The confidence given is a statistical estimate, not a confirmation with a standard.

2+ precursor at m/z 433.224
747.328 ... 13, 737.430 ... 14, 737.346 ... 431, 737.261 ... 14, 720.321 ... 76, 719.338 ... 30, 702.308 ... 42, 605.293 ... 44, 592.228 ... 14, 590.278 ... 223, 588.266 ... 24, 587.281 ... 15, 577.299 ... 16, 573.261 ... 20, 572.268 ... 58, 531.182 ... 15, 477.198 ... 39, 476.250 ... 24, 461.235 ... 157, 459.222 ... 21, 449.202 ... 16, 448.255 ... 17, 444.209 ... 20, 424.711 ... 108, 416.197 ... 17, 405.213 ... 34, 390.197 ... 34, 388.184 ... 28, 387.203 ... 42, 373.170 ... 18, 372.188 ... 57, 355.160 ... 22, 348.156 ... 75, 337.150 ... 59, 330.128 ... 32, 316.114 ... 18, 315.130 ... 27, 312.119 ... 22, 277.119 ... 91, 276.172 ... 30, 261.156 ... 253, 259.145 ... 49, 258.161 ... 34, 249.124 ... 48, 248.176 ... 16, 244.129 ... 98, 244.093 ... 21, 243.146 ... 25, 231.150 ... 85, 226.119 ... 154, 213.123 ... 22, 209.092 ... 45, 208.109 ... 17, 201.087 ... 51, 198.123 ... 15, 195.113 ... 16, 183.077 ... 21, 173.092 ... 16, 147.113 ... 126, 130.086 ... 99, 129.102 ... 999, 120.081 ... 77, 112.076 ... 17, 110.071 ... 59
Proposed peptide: KFEAENK
Confidence: secure, 99%
PTMs: none
Elemental formula: C38H60N10O13
Monoisotopic mass: 864.4341 Da
Share of listed intensity explained: 85%
Bonds covered: 6 of 6
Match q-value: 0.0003
Precursor neutral mass: 864.433 Da
Assignments:
147.113 → y1
261.156 → y2
390.197 → y3
461.235 → y4
590.278 → y5
737.346 → y6
276.172 → b2
405.213 → b3
476.250 → b4
605.293 → b5
719.338 → b6
129.102 → y1-H2O
130.086 → y1-NH3
243.146 → y2-H2O
244.129 → y2-NH3
372.188 → y3-H2O
373.170 → y3-NH3
444.209 → y4-NH3
572.268 → y5-H2O
720.321 → y6-NH3
258.161 → b2-H2O
259.145 → b2-NH3
387.203 → b3-H2O
388.184 → b3-NH3
459.222 → b4-NH3
587.281 → b5-H2O
588.266 → b5-NH3
702.308 → b6-NH3
248.176 → a2
448.255 → a4
577.299 → a5
424.711 → prec-NH3^2
173.092 → int EA-CO
183.077 → int EA-H2O
201.087 → int EA
244.093 → int EN
249.124 → int FE-CO
277.119 → int FE
312.119 → int EAE-H2O
315.130 → int AEN
330.128 → int EAE
348.156 → int FEA
477.198 → int FEAE
120.081 → imm F

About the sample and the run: Proteins were digested with trypsin. Acquisition details: instrument Orbitrap Exploris 480, fragmentation HCD.